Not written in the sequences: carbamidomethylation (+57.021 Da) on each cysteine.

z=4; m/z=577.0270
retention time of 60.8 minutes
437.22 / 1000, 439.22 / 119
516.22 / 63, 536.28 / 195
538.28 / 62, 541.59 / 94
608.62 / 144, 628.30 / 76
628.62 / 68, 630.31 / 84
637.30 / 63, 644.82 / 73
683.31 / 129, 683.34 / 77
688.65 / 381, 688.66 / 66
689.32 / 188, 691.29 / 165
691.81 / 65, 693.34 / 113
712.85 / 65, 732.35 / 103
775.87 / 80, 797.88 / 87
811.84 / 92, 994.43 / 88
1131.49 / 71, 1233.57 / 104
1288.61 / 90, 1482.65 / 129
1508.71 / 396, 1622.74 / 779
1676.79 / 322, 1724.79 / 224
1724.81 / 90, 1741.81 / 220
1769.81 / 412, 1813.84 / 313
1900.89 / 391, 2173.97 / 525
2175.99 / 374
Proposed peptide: LQYSHQYRPDYGNFVFDR
Probability correct: 99%
Modifications: none
Molecular formula: C106H145N29O30
Theoretical neutral mass: 2304.0712 Da
Share of listed intensity explained: 65%
Backbone bonds with an ion: 10 of 17
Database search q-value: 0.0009
Observed mass: 2304.079 Da
Termini: one end was not made by the enzyme
Residues whose order the peaks leave open: L1-Q2, Q6-Y7, R8-D10, Y11-G12, F16-R18
Assignments:
- y3, 437.22
- y4, 536.28
- y11 2+, 693.34
- y13, 1676.79
- y14, 1813.84
- y15, 1900.89
- y16 3+, 688.65
- b10, 1288.61
- b10 2+, 644.82
- b12, 1508.71
- b13, 1622.74
- b13 3+, 541.59
- b14, 1769.81
- y17-H2O, 2173.97
- a14, 1741.81

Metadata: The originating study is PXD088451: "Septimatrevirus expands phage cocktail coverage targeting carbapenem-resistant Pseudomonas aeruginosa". The protease here was trypsin. Note that the instrument was timsTOF HT.